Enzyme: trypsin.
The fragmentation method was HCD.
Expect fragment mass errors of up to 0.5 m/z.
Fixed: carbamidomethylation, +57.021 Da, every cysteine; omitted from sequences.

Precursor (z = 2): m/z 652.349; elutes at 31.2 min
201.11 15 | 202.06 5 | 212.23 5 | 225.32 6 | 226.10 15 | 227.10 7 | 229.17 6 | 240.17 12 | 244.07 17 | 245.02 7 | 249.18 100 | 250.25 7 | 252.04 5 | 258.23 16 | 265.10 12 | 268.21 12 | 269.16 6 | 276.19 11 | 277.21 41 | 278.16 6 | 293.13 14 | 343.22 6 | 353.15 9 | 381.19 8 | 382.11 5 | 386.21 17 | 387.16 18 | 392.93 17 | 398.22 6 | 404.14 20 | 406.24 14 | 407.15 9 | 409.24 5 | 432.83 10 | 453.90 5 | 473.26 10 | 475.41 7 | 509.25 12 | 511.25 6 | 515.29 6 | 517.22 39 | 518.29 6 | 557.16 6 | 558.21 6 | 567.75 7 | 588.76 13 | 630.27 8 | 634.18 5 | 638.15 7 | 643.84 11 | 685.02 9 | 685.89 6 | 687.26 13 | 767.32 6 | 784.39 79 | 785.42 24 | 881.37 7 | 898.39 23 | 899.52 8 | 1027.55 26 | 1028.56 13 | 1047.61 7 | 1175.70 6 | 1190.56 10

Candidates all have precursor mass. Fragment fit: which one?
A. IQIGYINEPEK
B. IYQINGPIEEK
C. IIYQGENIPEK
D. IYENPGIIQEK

IYENPGIIQEK (D). Series b and y, matched ions: 4 for A, 7 for B, 5 for C and 12 for D.

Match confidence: 99%
Ions assigned: {"249.18": "a2", "258.23": "y2-H2O", "276.19": "y2", "277.21": "b2", "386.21": "y3-H2O", "387.16": "y3-NH3", "392.93": "y7++", "404.14": "y3", "406.24": "b3", "517.22": "y4", "518.29": "y4 iso1", "630.27": "y5", "687.26": "y6", "767.32": "y7-NH3", "784.39": "y7", "785.42": "y7 iso1", "881.37": "y8-NH3", "898.39": "y8", "899.52": "y8 iso1", "1027.55": "y9", "1190.56": "y10"}